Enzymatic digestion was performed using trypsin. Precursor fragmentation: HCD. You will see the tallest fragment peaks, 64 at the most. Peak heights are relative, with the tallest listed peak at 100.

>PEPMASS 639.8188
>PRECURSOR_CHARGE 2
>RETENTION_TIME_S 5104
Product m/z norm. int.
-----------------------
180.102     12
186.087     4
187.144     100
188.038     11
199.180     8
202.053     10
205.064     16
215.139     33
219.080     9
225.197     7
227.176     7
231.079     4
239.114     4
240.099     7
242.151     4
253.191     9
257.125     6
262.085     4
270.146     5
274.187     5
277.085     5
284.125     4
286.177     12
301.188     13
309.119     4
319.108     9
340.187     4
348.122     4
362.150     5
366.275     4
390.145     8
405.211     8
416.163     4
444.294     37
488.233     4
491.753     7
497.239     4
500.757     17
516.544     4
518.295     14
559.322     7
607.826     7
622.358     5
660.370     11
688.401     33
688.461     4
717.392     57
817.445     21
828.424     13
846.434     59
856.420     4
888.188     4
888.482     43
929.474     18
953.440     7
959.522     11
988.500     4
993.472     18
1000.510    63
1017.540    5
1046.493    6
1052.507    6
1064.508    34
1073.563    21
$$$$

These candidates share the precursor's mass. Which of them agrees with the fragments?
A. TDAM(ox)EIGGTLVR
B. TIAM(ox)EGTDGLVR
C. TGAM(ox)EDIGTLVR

Option B. The b and y ions that match come to 1 for A, 11 for B and 1 for C.

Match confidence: 99%
Interpreted peaks: a2 at 187.144, b2 at 215.139, internal AM(ox) at 219.080, y2 at 274.187, internal M(ox)E at 277.085, b3 at 286.177, internal AM(ox)E at 348.122, y4 at 444.294, y9-H2O 2+ at 488.233, y9 2+ at 497.239, y5 at 559.322, precursor-CH4SO 2+ at 607.826, y6 at 660.370, y7 at 717.392, y8-H2O at 828.424, y8 at 846.434, y9-CH4SO at 929.474, y9 at 993.472, y10-CH4SO at 1000.510, y10-H2O at 1046.493, y10 at 1064.508
Probable co-eluting peptide: GM(ox)NAAEGILTER (2+), giving b2 at 205.064, b3 at 319.108, b4 at 390.145, y3 at 405.211, y4 at 518.295, y6 at 688.401, y7 at 817.445, y8 at 888.482, y9 at 959.522, y10 at 1073.563